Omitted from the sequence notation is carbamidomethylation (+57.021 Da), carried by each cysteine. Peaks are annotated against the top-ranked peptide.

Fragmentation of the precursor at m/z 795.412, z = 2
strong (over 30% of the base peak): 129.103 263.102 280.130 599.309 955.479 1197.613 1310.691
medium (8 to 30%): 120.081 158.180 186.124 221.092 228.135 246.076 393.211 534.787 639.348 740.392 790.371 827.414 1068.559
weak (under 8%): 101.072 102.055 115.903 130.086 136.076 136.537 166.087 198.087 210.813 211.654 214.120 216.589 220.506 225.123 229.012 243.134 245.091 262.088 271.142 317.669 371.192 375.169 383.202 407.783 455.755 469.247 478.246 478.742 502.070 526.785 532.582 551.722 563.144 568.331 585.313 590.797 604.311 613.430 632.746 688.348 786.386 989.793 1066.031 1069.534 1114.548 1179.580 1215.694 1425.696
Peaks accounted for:
y_1	166.087
y_2	280.130
y_3	393.211
y_10	1179.580
b_6	639.348
b_7	740.392
b_8	827.414
b_9	955.479
b_9++	478.246
b_10	1068.559
b_10++	534.787
b_11	1197.613
b_11++	599.309
b_12	1310.691
y_2-NH3	263.102
b_9-H2O++	469.247
b_11-NH3++	590.797
internal-LE-H2O	225.123
internal-IN	228.135
internal-LE	243.134
internal-QLE	371.192
immonium Q	101.072
immonium E	102.055
immonium F	120.081
Peptide call: KPANDITSQLEINF [very strong, 99%]
Calculated monoisotopic mass: 1588.8097 Da
Backbone bonds with an ion: 9 of 13
Observed mass: 1588.809 Da
Order not shown by the fragments: K1-N4, D5-I6

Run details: The sample comes from Homo sapiens. Experimental condition: strain: HEK293; material: nuclear extract; extract: biotinylated RNA oligonucleotide pull-down. Protein digestion was performed with trypsin. Instrument used: Q Exactive. These are deconvoluted peaks, so an ion of higher charge, the precursor included, can appear at its 1+ m/z.